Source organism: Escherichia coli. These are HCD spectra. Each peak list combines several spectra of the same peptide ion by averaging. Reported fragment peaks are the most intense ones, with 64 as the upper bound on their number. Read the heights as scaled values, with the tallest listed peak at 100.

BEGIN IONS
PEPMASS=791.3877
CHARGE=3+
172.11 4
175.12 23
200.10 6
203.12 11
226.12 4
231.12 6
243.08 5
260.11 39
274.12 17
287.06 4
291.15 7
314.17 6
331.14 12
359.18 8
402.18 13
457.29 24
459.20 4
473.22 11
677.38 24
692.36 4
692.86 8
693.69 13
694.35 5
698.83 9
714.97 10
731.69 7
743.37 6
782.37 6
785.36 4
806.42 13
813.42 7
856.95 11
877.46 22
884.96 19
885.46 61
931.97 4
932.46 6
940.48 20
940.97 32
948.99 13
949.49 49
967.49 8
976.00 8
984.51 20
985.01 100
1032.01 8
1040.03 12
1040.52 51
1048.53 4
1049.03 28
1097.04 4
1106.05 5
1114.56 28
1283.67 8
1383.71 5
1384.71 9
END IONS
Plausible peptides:
1) [Methylthio]-VMQAQGSQLTNKYAEGYPGKR, 99%
Explained intensity: 37%
Bonds covered: 11 of 20
From protein: Serine hydroxymethyltransferase (glyA, P0A825)
Peak identities: 175.12 is y1; 457.29 is y4; 677.38 is y6; 806.42 is y7; 877.46 is y8; 1040.52 is y9; 1383.71 is y12; 692.36 is y12²⁺; 884.96 is y16²⁺; 948.99 is y17²⁺; 984.51 is y18²⁺; 1048.53 is y19²⁺; 172.11 is y3-NH3²⁺; 940.48 is y17-NH3²⁺; 976.00 is y18-NH3²⁺; 1040.03 is y19-NH3²⁺; 331.14 is internal MQA; 459.20 is internal MQAQ; 940.97 is y17-NH3²⁺ iso1